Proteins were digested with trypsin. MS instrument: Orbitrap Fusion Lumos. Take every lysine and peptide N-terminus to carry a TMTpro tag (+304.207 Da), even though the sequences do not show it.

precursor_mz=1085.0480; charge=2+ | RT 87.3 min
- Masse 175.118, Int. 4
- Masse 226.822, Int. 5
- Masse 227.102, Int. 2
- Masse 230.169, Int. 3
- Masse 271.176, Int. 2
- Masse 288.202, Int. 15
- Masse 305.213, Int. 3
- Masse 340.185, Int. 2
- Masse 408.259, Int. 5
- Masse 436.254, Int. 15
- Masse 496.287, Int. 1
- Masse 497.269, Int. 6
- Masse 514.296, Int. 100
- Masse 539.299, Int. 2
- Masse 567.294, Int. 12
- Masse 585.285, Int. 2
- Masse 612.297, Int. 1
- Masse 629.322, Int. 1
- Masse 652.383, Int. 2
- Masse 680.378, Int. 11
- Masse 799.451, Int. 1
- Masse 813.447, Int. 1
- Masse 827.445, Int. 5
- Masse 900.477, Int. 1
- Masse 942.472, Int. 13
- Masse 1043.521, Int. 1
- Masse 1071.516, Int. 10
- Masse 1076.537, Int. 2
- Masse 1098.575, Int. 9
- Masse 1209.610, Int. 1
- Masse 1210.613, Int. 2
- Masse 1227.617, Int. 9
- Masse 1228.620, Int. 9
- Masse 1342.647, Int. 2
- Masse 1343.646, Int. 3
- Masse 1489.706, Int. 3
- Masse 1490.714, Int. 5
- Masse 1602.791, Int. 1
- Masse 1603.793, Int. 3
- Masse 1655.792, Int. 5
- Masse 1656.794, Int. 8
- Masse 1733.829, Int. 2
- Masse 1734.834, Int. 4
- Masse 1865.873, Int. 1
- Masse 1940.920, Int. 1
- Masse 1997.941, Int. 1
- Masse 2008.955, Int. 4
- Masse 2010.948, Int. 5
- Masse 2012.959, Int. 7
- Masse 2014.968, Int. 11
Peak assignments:
y1: 175.118
y2: 288.202
y4: 514.296
y5: 629.322
y7: 813.447
y8: 900.477
y10: 1098.575
y11: 1227.617
y12: 1342.647
y13: 1489.706
y14: 1602.791
y15: 1733.829
b1: 436.254
b2: 567.294
b3: 680.378
b4: 827.445
b5: 942.472
b6: 1071.516
b12: 1655.792
y2-17: 271.176
y4-18: 496.287
y4-17: 497.269
y5-17: 612.297
y11-18: 1209.610
b13-18: 1734.834
a1: 408.259
a2: 539.299
a3: 652.383
a4: 799.451
a6: 1043.521
parent-17^2+: 1076.537
int(EP): 227.102
int(PEL): 340.185
int(PTSALD): 585.285
tag ion: 305.213
y11-18 iso1: 1210.613
y11 iso1: 1228.620
y12 iso1: 1343.646
b12 iso1: 1656.794
Peptide candidates:
1) MMLFDEPTSALDPELR [near certain, 99%]
Mods: only the fixed ones | Precursor mass error: -0.2 ppm | Matched intensity: 85%